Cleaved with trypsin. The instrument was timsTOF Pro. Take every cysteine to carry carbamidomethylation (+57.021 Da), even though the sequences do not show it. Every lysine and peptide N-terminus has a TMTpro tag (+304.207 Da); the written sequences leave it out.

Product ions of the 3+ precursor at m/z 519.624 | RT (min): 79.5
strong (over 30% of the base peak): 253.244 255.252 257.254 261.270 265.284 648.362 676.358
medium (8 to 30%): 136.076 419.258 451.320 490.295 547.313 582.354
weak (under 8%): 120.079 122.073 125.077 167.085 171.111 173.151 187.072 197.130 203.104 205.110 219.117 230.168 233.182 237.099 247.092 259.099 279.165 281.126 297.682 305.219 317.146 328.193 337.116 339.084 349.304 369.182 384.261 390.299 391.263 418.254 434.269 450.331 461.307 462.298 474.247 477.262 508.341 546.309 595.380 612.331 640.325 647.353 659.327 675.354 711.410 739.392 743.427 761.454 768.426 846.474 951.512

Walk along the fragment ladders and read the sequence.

The uncharged mass of the precursor at m/z 519.624 (3+) is 1555.850 Da.

In the y series, reading runs from the C-terminus and begins at water plus a proton (19.018):
y1 451.320: +432.302 = K(+304.21)
y2 582.354: +131.034 = M
y3 711.410: +129.056 = E
y4 768.426: +57.016 = G
Mass difference, last y ion to MH+: 788.43 = a gap, not read here

With a proton (1.007) as the starting point, the b ladder from the N-terminus reads:
b1 419.258: +418.251 = N with the terminal +304.21
b2 490.295: +71.037 = A
b3 547.313: +57.018 = G
b4 676.358: +129.045 = E
b6 846.474: +170.116 = a gap that fits A + V, or G + L/I (order open)
Delta (MH+ - H2O - last b): 692.37 = a gap, not read here

The complement of y 768.426 lies 113.08 from b 676.358: L/I

We match the spectrum to NAGEIGEMK, calculated mass 1555.853 Da. These steps cannot tell L from I.

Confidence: firm
Matched peaks: 451.320 -> y1, 582.354 -> y2, 711.410 -> y3, 768.426 -> y4, 419.258 -> b1, 490.295 -> b2, 547.313 -> b3, 676.358 -> b4, 846.474 -> b6, 659.327 -> b4-NH3, 391.263 -> a1, 462.298 -> a2, 648.362 -> a4